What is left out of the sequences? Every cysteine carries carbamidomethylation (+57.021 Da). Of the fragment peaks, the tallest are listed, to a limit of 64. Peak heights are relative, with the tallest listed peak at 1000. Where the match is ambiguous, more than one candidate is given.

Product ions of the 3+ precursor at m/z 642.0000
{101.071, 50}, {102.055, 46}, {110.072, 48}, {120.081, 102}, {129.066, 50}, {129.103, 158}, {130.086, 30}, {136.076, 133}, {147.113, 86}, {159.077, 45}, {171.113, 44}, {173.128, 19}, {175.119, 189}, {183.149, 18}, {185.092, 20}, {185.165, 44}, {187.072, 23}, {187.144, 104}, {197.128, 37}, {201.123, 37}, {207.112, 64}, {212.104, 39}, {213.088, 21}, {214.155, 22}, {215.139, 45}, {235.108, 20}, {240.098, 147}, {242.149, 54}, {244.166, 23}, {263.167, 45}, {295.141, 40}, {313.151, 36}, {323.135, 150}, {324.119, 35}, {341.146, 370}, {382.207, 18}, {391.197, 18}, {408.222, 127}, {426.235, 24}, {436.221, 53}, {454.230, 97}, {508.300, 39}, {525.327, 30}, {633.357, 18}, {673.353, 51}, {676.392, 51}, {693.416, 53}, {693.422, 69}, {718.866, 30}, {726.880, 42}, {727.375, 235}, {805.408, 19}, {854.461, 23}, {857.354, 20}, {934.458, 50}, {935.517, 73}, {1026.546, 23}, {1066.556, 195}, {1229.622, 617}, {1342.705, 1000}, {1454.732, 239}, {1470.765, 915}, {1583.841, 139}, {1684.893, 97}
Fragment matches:
y1	175.12
y4	525.33
y4^2+	263.17
y6	693.42
y8	935.52
y9	1066.56
y10	1229.62
y11	1342.71
y12	1470.77
y13	1583.84
y14	1684.89
b2	240.10
b3	341.15
b4	454.23
y4-NH3	508.30
y6-NH3	676.39
y12-NH3^2+	727.38
b3-H2O	323.14
b3-NH3	324.12
b4-H2O	436.22
a2	212.10
a3	313.15
a4	426.24
int(TL-CO)	187.14
int(TL-H2O)	197.13
int(LQ-CO)	214.16
int(TL)	215.14
int(LQ)	242.15
imm Q	101.07
imm Y	136.08
Proposed sequence: [-17.0265]-QQTLQLYMNQPAPPRR
Estimated confidence: confident, 99%
Calculated monoisotopic mass: 1922.9785 Da
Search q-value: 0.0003
Measured neutral mass: 1922.978 Da
Order not shown by the fragments: Q1-Q2, N9-Q10, P11-A12, P13-R15

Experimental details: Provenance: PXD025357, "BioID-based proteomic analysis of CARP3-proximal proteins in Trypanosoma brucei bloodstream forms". Origin (species): Trypanosoma brucei. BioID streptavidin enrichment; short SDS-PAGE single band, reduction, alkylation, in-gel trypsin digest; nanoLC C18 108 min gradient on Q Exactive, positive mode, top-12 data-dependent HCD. The sample: material: cells; time: bloodstream form. The proteins underwent trypsin digestion. The instrument was Q Exactive. Processing: isotope clusters collapsed and converted to charge 1; other peaks left as measured.